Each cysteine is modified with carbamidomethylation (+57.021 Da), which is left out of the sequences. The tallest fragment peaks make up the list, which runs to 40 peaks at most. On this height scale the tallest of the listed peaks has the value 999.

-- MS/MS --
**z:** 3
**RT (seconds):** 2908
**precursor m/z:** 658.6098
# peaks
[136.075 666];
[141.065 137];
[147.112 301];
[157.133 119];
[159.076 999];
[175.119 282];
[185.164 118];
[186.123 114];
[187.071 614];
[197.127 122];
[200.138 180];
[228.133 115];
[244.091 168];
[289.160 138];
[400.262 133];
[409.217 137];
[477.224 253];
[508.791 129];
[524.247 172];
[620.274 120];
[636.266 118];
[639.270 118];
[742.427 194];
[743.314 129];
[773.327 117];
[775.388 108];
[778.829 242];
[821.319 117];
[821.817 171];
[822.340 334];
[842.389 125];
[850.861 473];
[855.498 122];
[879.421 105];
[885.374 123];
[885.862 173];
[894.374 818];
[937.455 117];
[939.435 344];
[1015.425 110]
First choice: DASGSAMDRYFHNEMDK
Match confidence: near certain, 99%
Could also be: none
Modified residues: none
Theoretical neutral mass: 1972.8044 Da
Error: +1.6 ppm
Matched intensity: 59%
Cleavages seen: 9 of 16
What each peak is:
* 159.076 = a2
* 894.374 = y15^2
* 136.075 = imm Y
* 187.071 = b2
* 850.861 = y14^2
* 822.340 = y13^2
* 147.112 = y1
* 778.829 = y12^2
* 885.862 = y15-NH3^2
* 244.091 = NE internal
* 743.314 = y11^2
* 885.374 = y15-H2O^2
* 620.274 = y9^2
* 636.266 = y5
* 773.327 = y6

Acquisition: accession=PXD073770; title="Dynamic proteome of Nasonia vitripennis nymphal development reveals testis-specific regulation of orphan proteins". Derived from Nasonia vitripennis. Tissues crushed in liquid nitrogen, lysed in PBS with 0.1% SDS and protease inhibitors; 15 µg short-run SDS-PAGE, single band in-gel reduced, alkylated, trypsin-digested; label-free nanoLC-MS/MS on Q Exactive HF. Digested with trypsin. Source instrument: Q Exactive HF.